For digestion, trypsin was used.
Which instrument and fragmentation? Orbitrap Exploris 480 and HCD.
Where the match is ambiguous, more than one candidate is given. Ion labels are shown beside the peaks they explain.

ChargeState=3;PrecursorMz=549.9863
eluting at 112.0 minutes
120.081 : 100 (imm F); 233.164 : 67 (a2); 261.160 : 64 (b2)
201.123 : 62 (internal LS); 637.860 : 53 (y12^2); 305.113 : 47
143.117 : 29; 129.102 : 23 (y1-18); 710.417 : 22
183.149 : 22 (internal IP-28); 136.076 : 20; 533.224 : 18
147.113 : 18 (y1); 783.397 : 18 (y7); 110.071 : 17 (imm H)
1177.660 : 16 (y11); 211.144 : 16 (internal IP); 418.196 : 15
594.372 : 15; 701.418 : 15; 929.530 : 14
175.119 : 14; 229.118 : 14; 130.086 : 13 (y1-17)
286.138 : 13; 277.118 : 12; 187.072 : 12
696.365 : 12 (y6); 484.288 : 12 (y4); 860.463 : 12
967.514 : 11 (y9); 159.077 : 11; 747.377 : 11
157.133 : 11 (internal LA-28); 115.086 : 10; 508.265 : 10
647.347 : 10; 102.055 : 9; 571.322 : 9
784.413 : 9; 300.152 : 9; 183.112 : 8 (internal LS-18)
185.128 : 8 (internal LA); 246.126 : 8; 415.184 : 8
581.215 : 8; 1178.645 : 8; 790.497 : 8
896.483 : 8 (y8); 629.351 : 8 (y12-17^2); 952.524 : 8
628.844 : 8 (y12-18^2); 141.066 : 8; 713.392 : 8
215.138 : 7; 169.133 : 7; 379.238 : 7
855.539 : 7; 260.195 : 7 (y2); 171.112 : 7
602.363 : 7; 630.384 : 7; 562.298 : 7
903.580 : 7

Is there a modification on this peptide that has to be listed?
Negative.

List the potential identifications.
FLIPPLALSPDHSLK
Certainty: confident, 99%

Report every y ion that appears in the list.
y1, y2, y4, y6, y7, y8, y9, y11 and y12.

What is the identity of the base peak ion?
For m/z 120.081, the assignment is imm F: the immonium ion of phenylalanine.